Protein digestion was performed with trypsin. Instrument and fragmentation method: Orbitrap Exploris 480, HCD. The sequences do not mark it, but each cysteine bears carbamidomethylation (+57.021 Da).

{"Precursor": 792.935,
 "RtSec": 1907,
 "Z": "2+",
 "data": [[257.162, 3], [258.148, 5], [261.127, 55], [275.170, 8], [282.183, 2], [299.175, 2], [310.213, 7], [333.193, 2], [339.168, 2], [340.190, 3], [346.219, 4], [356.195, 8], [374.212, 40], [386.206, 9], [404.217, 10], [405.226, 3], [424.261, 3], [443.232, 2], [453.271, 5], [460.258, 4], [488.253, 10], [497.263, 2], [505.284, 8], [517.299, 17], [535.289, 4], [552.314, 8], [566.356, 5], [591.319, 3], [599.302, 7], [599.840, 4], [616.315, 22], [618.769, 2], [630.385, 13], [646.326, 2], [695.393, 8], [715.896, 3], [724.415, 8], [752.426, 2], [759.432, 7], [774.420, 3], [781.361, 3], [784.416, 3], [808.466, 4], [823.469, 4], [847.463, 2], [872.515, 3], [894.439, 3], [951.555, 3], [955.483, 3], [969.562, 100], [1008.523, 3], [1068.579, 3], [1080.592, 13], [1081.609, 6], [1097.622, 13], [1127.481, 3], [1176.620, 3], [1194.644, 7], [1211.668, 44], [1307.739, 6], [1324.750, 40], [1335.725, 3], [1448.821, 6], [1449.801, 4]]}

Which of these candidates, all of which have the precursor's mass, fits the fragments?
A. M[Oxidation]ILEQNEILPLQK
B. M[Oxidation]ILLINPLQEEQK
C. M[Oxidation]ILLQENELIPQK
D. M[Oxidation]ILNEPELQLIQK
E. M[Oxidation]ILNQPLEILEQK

The peptide is M[Oxidation]ILNQPLEILEQK (E).

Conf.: very high, 99%
Peak annotations:
257.162,y2-H2O
258.148,y2-NH3
261.127,b2
275.170,y2
310.213,b3-CH4SO
340.190,PLE internal
346.219,a3
356.195,LNQ internal
374.212,b3
386.206,y3-H2O
404.217,y3
453.271,PLEI internal
460.258,a4
488.253,b4
517.299,y4
552.314,b5-CH4SO
566.356,PLEIL internal
616.315,b5
630.385,y5
759.432,y6
784.416,precursor-NH3++
872.515,y7
951.555,y8-H2O
955.483,b8
969.562,y8
1068.579,b9
1080.592,y9-NH3
1097.622,y9
1194.644,y10-NH3
1211.668,y10
1307.739,y11-NH3
1324.750,y11